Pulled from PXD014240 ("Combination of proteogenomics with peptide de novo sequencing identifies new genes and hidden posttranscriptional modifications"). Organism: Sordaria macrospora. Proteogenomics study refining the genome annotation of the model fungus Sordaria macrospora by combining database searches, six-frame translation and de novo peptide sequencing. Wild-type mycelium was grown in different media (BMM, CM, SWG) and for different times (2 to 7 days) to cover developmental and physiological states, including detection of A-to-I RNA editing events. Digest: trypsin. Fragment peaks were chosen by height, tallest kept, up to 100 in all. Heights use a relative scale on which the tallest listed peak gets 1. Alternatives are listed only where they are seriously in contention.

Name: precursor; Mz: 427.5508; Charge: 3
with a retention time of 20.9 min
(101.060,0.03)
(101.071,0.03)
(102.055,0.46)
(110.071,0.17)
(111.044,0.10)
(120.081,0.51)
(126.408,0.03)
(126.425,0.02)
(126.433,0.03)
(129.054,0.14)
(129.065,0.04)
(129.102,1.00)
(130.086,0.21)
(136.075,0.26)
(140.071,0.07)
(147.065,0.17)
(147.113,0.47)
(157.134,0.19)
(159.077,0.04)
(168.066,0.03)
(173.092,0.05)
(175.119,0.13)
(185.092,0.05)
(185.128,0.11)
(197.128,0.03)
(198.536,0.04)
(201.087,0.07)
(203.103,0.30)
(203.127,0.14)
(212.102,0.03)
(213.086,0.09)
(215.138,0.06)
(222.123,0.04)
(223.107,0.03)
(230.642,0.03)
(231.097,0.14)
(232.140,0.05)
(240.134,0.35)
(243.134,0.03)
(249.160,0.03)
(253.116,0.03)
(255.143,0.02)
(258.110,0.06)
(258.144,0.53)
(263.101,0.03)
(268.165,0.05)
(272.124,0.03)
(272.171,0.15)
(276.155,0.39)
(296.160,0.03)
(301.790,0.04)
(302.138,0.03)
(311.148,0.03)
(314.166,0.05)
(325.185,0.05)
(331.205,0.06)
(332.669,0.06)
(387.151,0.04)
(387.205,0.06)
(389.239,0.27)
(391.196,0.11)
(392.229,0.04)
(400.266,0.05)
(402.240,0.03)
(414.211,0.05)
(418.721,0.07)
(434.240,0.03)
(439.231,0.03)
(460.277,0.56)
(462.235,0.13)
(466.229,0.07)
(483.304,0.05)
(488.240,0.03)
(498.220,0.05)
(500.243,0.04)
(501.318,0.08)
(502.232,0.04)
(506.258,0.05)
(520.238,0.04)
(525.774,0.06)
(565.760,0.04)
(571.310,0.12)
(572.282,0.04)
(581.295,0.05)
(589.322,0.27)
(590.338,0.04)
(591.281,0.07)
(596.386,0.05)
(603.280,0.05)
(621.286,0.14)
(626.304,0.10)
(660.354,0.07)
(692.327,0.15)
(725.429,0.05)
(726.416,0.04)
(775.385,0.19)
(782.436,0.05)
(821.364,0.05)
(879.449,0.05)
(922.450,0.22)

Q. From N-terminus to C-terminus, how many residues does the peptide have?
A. Peptide length = 11 residues.

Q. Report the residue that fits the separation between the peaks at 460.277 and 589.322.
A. A gap of 129.045 fits glutamate (E), residue mass 129.043.

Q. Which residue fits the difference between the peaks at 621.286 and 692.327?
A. The gap is 71.041, which matches alanine (A), residue mass 71.037.

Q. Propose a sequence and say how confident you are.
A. TEKFDAEAIEK
Estimated confidence: 99%

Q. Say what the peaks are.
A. 147.113 y1 +K; 276.155 y2 +E; 389.239 y3 +I; 460.277 y4 +A; 230.642 y4^2; 589.322 y5 +E; 660.354 y6 +A; 775.385 y7 +D; 922.450 y8 +F; 525.774 y9^2 +K; 231.097 b2 +TE; 506.258 b4 +KF; 621.286 b5 +D; 311.148 b5^2; 692.327 b6 +A; 821.364 b7 +E; 129.102 y1-18; 130.086 y1-17; 258.144 y2-18; 571.310 y5-18; 572.282 y5-17; 581.295 y10-18^2; 213.086 b2-18; 603.280 b5-18; 302.138 b5-18^2; 203.103 a2; 157.134 internal-AI-28; 173.092 internal-AE-28; 185.128 internal-AI; 201.087 internal-AE; 215.138 internal-IE-28; 243.134 internal-IE; 263.101 internal-FD; 272.124 internal-AEA; 387.151 internal-DAEA; 391.196 internal-KFD; 462.235 internal-KFDA; 520.238 internal-EKFD; 102.055 E immonium; 120.081 F immonium

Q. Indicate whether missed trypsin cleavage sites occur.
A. The count is 1, after K3.

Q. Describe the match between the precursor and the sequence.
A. Expected m/z 427.5505; deviation +0.8 ppm.

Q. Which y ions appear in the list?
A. y1, y2, y3, y4, y5, y6, y7, y8 and y9.

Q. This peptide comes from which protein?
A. Protein disulfide-isomerase (SMACR_00384, A0A8S8ZR77), residues 210 to 220.